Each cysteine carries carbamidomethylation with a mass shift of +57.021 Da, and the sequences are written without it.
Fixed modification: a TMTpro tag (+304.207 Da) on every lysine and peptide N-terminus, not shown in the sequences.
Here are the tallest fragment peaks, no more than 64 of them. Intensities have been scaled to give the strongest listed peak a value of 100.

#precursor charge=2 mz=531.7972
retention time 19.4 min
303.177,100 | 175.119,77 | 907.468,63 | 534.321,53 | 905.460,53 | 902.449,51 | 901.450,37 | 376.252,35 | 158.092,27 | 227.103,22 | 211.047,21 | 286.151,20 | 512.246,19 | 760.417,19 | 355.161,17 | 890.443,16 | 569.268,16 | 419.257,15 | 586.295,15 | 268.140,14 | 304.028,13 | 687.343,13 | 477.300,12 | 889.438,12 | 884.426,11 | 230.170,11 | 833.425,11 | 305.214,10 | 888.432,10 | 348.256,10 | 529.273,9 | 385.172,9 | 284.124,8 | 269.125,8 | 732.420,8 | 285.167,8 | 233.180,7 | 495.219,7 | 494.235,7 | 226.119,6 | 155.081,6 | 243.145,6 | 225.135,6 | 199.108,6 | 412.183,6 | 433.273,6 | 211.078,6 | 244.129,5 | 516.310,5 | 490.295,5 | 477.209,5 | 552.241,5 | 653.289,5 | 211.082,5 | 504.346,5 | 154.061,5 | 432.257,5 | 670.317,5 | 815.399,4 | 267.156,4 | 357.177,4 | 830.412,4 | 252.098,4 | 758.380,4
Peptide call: ATGPEQR - 0.99
Chemical formula: C38[13C]7H76N12[15N]2O15
Mass error: +0.8 ppm
Share of listed intensity explained: 53%
Bonds covered: 5 of 6
Protein: 60 kDa lysophospholipase (Aspg, O88202)
Position in protein: 4-10
Organism: Rattus norvegicus
Precursor neutral mass: 1061.580 Da
Marked peaks: 303.177: y(2) | 175.119: y(1) | 534.321: b(3) | 376.252: b(1) | 158.092: y(1)-NH3 | 227.103: int. PE | 286.151: y(2)-NH3 | 512.246: y(4)-NH3 | 760.417: b(5) | 355.161: int. PEQ | 569.268: y(5)-NH3 | 586.295: y(5) | 687.343: y(6) | 477.300: b(2) | 305.214: intact tag | 348.256: a(1) | 529.273: y(4) | 385.172: int. TGPE | 284.124: int. GPE | 732.420: a(5) | 285.167: y(2)-H2O | 155.081: int. GP | 199.108: int. PE-CO | 412.183: int. GPEQ | 516.310: b(3)-H2O | 670.317: y(6)-NH3

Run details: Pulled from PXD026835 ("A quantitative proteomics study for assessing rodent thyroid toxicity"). Biological source: Rattus norvegicus. Sample details: strain: Wistar (RjHan:WI), male; material: liver; fraction: 1. The peptides result from digestion with trypsin. These are HCD spectra acquired on Q Exactive HF.